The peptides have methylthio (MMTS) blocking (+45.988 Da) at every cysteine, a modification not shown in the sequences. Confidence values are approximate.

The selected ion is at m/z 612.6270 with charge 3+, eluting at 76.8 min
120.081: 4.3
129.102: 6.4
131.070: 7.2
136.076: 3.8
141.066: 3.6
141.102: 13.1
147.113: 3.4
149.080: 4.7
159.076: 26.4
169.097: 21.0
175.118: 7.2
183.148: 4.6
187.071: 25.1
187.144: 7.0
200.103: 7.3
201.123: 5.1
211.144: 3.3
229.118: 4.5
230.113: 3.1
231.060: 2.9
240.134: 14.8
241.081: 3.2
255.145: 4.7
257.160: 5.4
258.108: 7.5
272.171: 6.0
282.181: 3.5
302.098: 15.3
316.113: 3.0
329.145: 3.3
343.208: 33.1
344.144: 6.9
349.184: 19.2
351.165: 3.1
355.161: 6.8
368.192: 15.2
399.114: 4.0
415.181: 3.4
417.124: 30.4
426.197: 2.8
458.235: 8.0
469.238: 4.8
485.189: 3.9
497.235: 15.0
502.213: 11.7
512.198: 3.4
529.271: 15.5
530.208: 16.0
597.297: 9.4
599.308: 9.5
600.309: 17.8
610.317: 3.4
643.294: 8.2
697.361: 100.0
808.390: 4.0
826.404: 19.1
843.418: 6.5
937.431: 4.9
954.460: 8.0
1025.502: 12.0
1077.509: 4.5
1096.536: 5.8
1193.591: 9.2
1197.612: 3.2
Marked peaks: 141.102 [PA-CO internal]; 159.076 [a2]; 169.097 [PA internal]; 175.118 [y1]; 183.148 [LP-CO internal]; 187.071 [b2]; 200.103 [AQ internal]; 201.123 [DI-CO internal]; 211.144 [LP internal]; 229.118 [DI internal]; 230.113 [QE-CO internal]; 231.060 [DD internal]; 240.134 [PAA internal]; 255.145 [y2-NH3]; 258.108 [QE internal]; 272.171 [y2]; 282.181 [LPA internal]; 302.098 [b3]; 329.145 [AQE internal]; 343.208 [y3]; 344.144 [DDI internal]; 349.184 [y7++]; 355.161 [QEP internal]; 368.192 [PAAQ internal]; 399.114 [b4-H2O]; 415.181 [ADDI internal]; 417.124 [b4]; 426.197 [AQEP internal]; 458.235 [y4]; 497.235 [PAAQE internal]; 502.213 [a5]; 512.198 [b5-H2O]; 529.271 [y5]; 530.208 [b5]; 597.297 [y12++]; 600.309 [y6]; 643.294 [b6]; 697.361 [y7]; 808.390 [y8-H2O]; 826.404 [y8]; 937.431 [y9-NH3]; 954.460 [y9]; 1025.502 [y10]; 1096.536 [y11]; 1193.591 [y12]
Proposed peptides:
1. DADDILPAAQEPAADAPR | high
Theoretical neutral mass: 1834.8697 Da
Precursor error: -5.7 ppm
Intensity explained: 86%
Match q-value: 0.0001
Order taken from the database: D1-A2

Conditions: The sample comes from Marchantia polymorpha. The protease used was trypsin. Tandem mass spectra were obtained on Orbitrap Exploris 480 by means of HCD fragmentation.